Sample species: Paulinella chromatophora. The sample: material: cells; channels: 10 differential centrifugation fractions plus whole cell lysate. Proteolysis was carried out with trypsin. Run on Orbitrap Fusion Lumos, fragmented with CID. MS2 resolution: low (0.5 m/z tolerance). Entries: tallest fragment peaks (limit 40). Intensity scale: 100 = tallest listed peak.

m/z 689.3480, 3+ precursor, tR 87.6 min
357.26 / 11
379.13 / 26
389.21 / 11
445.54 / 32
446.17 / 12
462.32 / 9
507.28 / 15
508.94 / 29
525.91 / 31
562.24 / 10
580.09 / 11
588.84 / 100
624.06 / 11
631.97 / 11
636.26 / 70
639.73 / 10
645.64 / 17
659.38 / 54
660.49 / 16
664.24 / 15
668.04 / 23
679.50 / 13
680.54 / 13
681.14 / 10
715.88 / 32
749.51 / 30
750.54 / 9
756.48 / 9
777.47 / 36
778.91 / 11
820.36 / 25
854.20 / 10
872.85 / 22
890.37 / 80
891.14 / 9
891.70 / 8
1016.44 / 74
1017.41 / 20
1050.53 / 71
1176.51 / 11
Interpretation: [TMT6plex]-M[Oxidation]TGELIC[Carbamidomethyl]PVAIEQGM[Oxidation]R 0.99
Molecular formula: C83[13C]4H149N22[15N]O28S3 | Calculated monoisotopic mass: 2065.0209 Da | Share of listed intensity explained: 76% | Backbone bonds with an ion: 9 of 15 | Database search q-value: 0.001 | Observed mass: 2065.022 Da
Fragment annotation:
357.26 / 11 <?>
379.13 / 26 <y3>
389.21 / 11 <?>
445.54 / 32 <?>
446.17 / 12 <?>
462.32 / 9 <?>
507.28 / 15 <y4 or a3>
508.94 / 29 <y9(2+)>
525.91 / 31 <b7(2+)>
562.24 / 10 <?>
580.09 / 11 <?>
588.84 / 100 <y10(2+)>
624.06 / 11 <b9(2+)>
631.97 / 11 <?>
636.26 / 70 <y5>
639.73 / 10 <?>
645.64 / 17 <y11(2+)>
659.38 / 54 <b10(2+)>
660.49 / 16 <?>
664.24 / 15 <b4>
668.04 / 23 <?>
679.50 / 13 <?>
680.54 / 13 <?>
681.14 / 10 <?>
715.88 / 32 <b11(2+)>
749.51 / 30 <y6>
750.54 / 9 <y6 iso1>
756.48 / 9 <?>
777.47 / 36 <b5>
778.91 / 11 <?>
820.36 / 25 <y7>
854.20 / 10 <?>
872.85 / 22 <b14(2+)>
890.37 / 80 <b6>
891.14 / 9 <?>
891.70 / 8 <?>
1016.44 / 74 <y9>
1017.41 / 20 <y9 iso1>
1050.53 / 71 <b7>
1176.51 / 11 <y10>